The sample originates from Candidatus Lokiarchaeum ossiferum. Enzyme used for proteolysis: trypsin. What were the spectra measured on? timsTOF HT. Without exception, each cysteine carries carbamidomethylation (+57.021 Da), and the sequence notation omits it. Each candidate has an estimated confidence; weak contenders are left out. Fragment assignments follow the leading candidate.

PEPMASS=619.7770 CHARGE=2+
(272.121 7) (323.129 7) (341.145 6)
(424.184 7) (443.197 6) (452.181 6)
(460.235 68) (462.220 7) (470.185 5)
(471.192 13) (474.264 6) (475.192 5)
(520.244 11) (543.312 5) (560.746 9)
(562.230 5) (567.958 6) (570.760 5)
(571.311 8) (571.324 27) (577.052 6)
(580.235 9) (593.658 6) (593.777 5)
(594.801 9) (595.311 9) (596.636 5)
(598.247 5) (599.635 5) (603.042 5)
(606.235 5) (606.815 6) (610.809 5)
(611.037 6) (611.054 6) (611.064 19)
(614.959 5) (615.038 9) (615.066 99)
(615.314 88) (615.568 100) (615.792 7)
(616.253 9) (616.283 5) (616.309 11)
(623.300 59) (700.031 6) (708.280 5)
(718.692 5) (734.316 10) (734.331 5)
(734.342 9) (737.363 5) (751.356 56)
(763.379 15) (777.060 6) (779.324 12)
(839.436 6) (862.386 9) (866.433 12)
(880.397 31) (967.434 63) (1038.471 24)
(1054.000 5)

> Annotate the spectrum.
460.235 (y4), 623.300 (y5), 751.356 (y6), 880.397 (y7), 967.434 (y8), 1038.471 (y9), 272.121 (b3), 616.253 (b6), 779.324 (b7), 734.331 (y6-NH3), 862.386 (y7-H2O), 341.145 (b4-H2O), 470.185 (b5-H2O), 598.247 (b6-H2O)

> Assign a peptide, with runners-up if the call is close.
EAASEQYPGMR (prob. 0.99)